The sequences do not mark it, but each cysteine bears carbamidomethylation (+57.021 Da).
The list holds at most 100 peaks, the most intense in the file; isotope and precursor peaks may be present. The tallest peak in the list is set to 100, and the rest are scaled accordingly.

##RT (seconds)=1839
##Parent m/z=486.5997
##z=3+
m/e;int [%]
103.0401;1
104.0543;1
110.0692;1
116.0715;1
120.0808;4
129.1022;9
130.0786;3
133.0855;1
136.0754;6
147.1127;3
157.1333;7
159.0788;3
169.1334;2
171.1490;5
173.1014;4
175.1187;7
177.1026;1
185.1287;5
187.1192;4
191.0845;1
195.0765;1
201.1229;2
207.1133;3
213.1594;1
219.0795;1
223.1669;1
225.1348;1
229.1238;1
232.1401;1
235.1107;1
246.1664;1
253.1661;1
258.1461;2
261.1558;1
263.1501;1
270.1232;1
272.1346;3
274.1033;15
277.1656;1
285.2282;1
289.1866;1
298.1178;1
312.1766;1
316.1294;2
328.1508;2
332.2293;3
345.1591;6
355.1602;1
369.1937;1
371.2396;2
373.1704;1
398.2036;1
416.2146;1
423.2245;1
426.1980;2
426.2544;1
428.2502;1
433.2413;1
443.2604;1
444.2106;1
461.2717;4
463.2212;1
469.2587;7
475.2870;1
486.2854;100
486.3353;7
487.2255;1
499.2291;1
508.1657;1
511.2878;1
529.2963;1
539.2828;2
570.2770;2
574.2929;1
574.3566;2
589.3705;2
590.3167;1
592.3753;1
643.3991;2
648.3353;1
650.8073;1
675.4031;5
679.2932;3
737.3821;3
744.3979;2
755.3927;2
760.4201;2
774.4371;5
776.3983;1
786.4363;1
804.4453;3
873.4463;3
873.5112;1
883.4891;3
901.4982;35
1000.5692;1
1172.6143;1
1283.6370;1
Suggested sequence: IATGDVPETIEGKK
Certainty: 0.99
Next best: n/a
Modified residues: none
Calculated monoisotopic mass: 1456.7773 Da
Matched intensity: 31%
Cleavages seen: 10 of 13
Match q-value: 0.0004
Source protein: Clp R domain-containing protein (LOC112279976, A0A2K1KV10)
Neutral mass: 1456.777 Da
Order not fixed by the main ion series: I1-A2, G4-D5, G12-K13
Peak identities:
y1-18: 129.1022
y1: 147.1127
a2: 157.1333
b2: 185.1287
int. TGD: 274.1033
int. PET: 328.1508
y3: 332.2293
int. TGDV: 373.1704
int. IEGK: 428.2502
y4-18: 443.2604
y4: 461.2717
b6-18: 539.2828
int. PETIE: 570.2770
y5: 574.3566
y6: 675.4031
y7-18: 786.4363
y7: 804.4453
y8-18: 883.4891
y8: 901.4982
y9: 1000.5692
y11: 1172.6143

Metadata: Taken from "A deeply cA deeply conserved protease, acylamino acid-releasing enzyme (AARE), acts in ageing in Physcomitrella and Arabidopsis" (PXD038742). Experimental condition: organism: Physcomitrella patens. Peptides were produced with trypsin as the protease. The data come from Q Exactive.